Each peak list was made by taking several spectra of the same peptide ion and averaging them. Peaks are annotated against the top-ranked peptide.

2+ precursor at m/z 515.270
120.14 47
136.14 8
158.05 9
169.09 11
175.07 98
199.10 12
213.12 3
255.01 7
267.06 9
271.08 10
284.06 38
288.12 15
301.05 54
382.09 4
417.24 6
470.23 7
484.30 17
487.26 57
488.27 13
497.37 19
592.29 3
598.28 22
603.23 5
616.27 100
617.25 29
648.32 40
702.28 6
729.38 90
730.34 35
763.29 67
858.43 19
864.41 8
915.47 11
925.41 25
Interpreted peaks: 175.07 (y1 +R), 288.12 (y2 +L), 487.26 (y4 +AQ), 616.27 (y5 +E), 729.38 (y6 +I), 858.43 (y7 +E), 915.47 (y8 +G), 301.05 (b3 +NGE), 158.05 (y1-NH3), 271.08 (y2-NH3), 470.23 (y4-NH3), 598.28 (y5-H2O), 284.06 (b3-NH3), 488.27 (y4 isotope), 617.25 (y5 isotope), 730.34 (y6 isotope)
Peptide matches:
  NGEIEAQLR: 99%
Chemical formula: C42H72N14O16
Order taken from the database: A6-Q7

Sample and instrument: Sample: Zea mays. The technique used to fragment the peptides was HCD. Fragment m/z values are accurate only to about 0.5.